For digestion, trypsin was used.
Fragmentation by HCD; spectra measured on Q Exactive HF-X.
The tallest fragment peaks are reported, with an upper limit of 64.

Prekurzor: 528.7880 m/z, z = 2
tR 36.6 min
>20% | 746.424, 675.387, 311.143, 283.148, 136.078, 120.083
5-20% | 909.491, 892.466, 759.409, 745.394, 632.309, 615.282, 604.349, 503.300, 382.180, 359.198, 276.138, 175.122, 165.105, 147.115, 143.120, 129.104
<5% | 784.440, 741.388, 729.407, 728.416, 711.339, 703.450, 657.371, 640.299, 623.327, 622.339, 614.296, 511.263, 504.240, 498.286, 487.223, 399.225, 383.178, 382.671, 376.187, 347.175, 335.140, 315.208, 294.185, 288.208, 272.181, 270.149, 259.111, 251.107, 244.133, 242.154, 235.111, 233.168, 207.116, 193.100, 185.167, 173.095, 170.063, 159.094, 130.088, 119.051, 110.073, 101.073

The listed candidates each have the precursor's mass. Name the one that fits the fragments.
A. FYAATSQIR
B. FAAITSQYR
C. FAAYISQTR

A

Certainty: very likely
Interpreted peaks:
101.073 → imm(Q)
120.083 → imm(F)
136.078 → imm(Y)
173.095 → internal AT
175.122 → y1
207.116 → internal YA-CO
235.111 → internal YA
242.154 → internal QI
244.133 → internal AAT
283.148 → a2
288.208 → y2
311.143 → b2
382.180 → b3
503.300 → y4
604.349 → y5
657.371 → y6-H2O
675.387 → y6
728.416 → y7-H2O
746.424 → y7
892.466 → y8-NH3
909.491 → y8